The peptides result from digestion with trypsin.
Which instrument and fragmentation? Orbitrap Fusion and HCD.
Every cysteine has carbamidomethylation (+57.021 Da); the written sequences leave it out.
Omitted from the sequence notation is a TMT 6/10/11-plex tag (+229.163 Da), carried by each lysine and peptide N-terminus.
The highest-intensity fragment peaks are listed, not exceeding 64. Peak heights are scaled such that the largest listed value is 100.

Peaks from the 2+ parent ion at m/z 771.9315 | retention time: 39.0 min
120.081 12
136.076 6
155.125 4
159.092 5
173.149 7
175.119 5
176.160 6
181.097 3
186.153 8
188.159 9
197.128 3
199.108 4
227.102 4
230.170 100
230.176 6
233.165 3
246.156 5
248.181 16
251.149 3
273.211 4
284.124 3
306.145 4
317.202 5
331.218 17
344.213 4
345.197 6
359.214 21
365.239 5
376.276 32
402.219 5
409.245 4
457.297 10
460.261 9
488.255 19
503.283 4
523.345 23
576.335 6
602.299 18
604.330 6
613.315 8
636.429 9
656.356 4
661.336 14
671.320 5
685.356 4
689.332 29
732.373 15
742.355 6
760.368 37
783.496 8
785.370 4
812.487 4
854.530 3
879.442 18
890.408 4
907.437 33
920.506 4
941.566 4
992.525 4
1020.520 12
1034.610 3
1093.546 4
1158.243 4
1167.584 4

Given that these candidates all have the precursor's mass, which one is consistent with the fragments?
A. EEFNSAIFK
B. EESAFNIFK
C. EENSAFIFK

Option: C; peptide: EENSAFIFK. The matched b and y ions number 8 for A, 8 for B and 14 for C.

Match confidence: near certain, 99%
Matched peaks:
mz,ion
120.081,immonium F
230.170,whole tag
306.145,internal SAF
331.218,a1
359.214,b1
376.276,y1
460.261,a2
488.255,b2
523.345,y2
602.299,b3
636.429,y3
661.336,a4
671.320,b4-H2O
689.332,b4
732.373,a5
742.355,b5-H2O
760.368,b5
783.496,y4
854.530,y5
879.442,a6
890.408,b6-NH3
907.437,b6
941.566,y6
992.525,a7
1020.520,b7
1167.584,b8